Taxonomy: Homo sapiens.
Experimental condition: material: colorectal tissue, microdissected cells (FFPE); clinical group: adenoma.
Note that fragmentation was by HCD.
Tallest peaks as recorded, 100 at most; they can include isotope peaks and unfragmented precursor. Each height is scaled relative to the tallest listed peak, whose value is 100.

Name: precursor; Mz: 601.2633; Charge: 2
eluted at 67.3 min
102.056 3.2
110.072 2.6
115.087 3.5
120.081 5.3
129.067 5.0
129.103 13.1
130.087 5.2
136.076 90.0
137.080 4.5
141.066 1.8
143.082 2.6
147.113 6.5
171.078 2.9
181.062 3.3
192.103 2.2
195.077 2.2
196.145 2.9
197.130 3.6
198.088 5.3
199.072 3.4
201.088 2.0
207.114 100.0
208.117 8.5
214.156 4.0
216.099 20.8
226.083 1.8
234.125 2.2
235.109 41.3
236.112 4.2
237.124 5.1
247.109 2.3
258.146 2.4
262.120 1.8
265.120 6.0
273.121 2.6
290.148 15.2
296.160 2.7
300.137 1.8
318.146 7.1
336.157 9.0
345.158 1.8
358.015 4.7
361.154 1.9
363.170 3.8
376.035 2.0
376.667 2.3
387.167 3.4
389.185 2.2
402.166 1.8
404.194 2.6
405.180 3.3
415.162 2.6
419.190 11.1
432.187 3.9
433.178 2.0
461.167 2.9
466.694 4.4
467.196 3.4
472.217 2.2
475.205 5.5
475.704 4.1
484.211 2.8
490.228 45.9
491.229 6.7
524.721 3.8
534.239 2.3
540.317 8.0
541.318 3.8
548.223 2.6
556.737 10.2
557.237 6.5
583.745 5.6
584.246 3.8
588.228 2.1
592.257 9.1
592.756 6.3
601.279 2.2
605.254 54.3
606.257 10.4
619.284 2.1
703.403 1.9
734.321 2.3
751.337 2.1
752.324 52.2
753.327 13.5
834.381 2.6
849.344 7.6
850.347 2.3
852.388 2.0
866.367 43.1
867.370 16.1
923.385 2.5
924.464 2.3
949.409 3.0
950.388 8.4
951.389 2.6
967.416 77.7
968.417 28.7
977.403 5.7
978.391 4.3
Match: AYTNFDAERD (confidence 99%)
Modified residues: none | Formula: C51H72N14O20 | Matched intensity: 83% | Cleavages seen: 7 of 9
Labelled peaks:
290.148 → y2
419.190 → y3
490.228 → y4
605.254 → y5
752.324 → y6
376.667 → y6^2
866.367 → y7
967.416 → y8
484.211 → y8^2
235.109 → b2
336.157 → b3
273.121 → y2-NH3
402.166 → y3-NH3
472.217 → y4-H2O
588.228 → y5-NH3
734.321 → y6-H2O
849.344 → y7-NH3
949.409 → y8-H2O
950.388 → y8-NH3
475.205 → y8-H2O^2
556.737 → y9-H2O^2
318.146 → b3-H2O
432.187 → b4-H2O
433.178 → b4-NH3
207.114 → a2
592.257 → precursor-H2O^2
198.088 → internal TN-H2O
201.088 → internal AE
216.099 → internal TN
234.125 → internal NF-CO
237.124 → internal YT-CO
247.109 → internal YT-H2O
262.120 → internal NF
265.120 → internal YT
345.158 → internal TNF-H2O
363.170 → internal TNF
102.056 → immonium E
120.081 → immonium F
136.076 → immonium Y
137.080 → immonium Y M+1
208.117 → a2 M+1
236.112 → b2 M+1
475.704 → y8-H2O^2 M+1
491.229 → y4 M+1
557.237 → y9-H2O^2 M+1
592.756 → precursor-H2O^2 M+1
606.257 → y5 M+1
753.327 → y6 M+1
850.347 → y7-NH3 M+1
867.370 → y7 M+1
951.389 → y8-NH3 M+1
968.417 → y8 M+1